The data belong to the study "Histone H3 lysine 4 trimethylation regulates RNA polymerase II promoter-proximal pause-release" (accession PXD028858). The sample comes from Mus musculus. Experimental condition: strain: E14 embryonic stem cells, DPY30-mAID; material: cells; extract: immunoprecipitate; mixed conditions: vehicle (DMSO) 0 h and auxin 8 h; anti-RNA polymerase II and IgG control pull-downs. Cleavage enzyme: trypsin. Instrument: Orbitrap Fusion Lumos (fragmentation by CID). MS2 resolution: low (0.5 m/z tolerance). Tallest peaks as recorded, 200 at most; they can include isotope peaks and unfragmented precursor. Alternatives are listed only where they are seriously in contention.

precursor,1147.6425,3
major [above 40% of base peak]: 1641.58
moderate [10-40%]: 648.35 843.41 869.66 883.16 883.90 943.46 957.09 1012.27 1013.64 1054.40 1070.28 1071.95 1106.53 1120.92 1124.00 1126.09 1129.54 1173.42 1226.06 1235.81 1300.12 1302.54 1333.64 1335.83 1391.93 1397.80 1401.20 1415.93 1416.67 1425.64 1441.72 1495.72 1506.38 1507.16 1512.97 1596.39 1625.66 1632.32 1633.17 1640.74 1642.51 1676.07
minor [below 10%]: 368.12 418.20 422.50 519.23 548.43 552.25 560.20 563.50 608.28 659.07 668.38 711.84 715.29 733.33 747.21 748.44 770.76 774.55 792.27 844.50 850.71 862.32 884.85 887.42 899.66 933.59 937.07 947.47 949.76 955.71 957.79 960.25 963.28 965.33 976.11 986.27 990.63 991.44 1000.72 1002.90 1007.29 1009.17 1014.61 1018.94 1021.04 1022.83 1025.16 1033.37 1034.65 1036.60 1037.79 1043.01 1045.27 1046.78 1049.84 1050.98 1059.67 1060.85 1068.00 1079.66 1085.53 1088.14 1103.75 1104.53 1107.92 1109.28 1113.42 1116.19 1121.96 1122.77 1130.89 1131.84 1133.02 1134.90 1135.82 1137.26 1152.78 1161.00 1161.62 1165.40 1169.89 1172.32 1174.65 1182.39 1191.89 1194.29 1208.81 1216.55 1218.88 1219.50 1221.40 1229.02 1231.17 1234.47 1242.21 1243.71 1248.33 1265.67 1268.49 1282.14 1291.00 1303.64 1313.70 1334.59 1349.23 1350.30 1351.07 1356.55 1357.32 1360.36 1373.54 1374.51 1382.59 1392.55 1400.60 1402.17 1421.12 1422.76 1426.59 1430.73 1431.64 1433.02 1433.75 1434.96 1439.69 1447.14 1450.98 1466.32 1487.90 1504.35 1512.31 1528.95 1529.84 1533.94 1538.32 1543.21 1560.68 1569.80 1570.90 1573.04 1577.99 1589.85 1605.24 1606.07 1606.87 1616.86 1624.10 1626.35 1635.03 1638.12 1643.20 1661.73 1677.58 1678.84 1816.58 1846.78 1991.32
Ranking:
1) (+304.21)-ITELTEENVK(+304.21)FIIENTDLAVANSIR, probability 0.99
Monoisotopic mass: 3439.9059 Da
Mass error: -0.1 ppm
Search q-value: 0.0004
Residues whose order the peaks leave open: L4-E6, N8-V9, N15-D17, L18-A19, A21-R25
Interpreted peaks: {"418.20": "b1", "519.23": "b2", "560.20": "y5", "648.35": "b3", "843.41": "y8", "883.90": "b10^2", "957.09": "b11^2", "1013.64": "b12^2", "1054.40": "y16^2", "1070.28": "b13^2", "1126.09": "b14-NH3^2 or b14-H2O^2", "1161.00": "y18^2", "1173.42": "y11", "1216.55": "b8-H2O", "1226.06": "y19^2", "1300.12": "b17^2", "1302.54": "y12", "1303.64": "y12+i", "1333.64": "b9", "1334.59": "b9+i", "1391.93": "b19^2", "1441.72": "b20^2"}